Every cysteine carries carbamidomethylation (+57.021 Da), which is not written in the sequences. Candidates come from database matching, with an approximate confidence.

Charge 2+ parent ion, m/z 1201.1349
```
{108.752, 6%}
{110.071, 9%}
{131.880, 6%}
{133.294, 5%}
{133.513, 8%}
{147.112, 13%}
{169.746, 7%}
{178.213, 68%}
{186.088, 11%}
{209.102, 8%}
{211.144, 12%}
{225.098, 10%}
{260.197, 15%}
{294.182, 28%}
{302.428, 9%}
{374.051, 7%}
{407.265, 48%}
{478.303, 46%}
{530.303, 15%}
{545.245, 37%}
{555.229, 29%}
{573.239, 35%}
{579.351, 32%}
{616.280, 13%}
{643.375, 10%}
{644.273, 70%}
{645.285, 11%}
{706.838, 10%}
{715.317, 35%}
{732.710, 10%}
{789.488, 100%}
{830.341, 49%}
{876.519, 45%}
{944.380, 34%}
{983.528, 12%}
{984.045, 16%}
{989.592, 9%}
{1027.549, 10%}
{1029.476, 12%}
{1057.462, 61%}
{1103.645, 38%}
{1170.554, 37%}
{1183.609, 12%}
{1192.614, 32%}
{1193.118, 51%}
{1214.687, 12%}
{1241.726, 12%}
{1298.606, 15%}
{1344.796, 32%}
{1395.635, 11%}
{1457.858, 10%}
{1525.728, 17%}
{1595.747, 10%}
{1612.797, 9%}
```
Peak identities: imm(H) 110.071 | y1 147.112 | b2 186.088 | internal HA 209.102 | internal PL 211.144 | internal SH 225.098 | y2 260.197 | y3 407.265 | y4 478.303 | internal PLTAF 530.303 | a5 545.245 | b5-H2O 555.229 | b5 573.239 | y5 579.351 | a6 616.280 | internal PLTAFL 643.375 | b6 644.273 | b6+i 645.285 | b13^2 706.838 | b7 715.317 | y7 789.488 | b8 830.341 | y8 876.519 | b9 944.380 | y18^2 983.528 | y18^2+i 984.045 | y9 989.592 | a10 1029.476 | b10 1057.462 | y10 1103.645 | b11 1170.554 | precursor-NH3^2 1192.614 | precursor-NH3^2+i 1193.118 | y11-NH3 1214.687 | b12 1298.606 | y12 1344.796 | b13-NH3 1395.635 | y13 1457.858 | b14 1525.728 | b15-NH3 1595.747 | b15 1612.797
First choice: ANYSHAADNILQNLSPLTAFLK
Probability correct: 0.99
Theoretical neutral mass: 2400.2438 Da
Mass error: +4.8 ppm
Intensity explained: 85%
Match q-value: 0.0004
Order taken from the database: A1-N2, Y3-S4, P16-L17

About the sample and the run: Fragmentation was carried out by HCD, with Orbitrap Fusion ETD as the instrument. Sample: chemically synthesised peptides.